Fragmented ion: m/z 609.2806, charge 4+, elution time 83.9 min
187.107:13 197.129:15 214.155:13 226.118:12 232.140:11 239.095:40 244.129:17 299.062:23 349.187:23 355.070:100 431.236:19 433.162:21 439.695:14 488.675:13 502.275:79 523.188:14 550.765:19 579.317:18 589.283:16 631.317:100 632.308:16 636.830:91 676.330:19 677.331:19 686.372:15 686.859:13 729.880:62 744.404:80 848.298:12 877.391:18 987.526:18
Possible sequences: {"KGHS(ph)DNEQSVDGIDKIEAAANR": "90%"}
Modified residues: phosphorylation on S4
Chemical formula: C95H157N32O41P
Calculated monoisotopic mass: 2433.0922 Da
Explained intensity: 60%
Bond coverage: 10 of 21
Order not shown by the fragments: K1-E7, G12-I13, D14-K15, A19-R22
Peak annotations: 187.107 -> int. SV; 244.129 -> int. DK; 431.236 -> y4; 439.695 -> b8-H3PO4++; 488.675 -> b8++; 502.275 -> y5; 523.188 -> b9-H2O++; 579.317 -> y11++; 631.317 -> y6; 636.830 -> y12++; 686.372 -> y13++; 729.880 -> y14++; 744.404 -> y7; 848.298 -> b7; 987.526 -> y9

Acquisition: Material from Caenorhabditis elegans was analysed. Experimental condition: material: whole animals, neuronal proteins labelled by TurboID; genotype: pan-neuronal pkc-1(A160E) gain of function; pan-neuronal TurboID; time: young adult; extract: streptavidin-enriched proteins, phosphopeptides. Protein digestion was performed with trypsin. The measurements used Q Exactive HF as the mass spectrometer and HCD for fragmentation.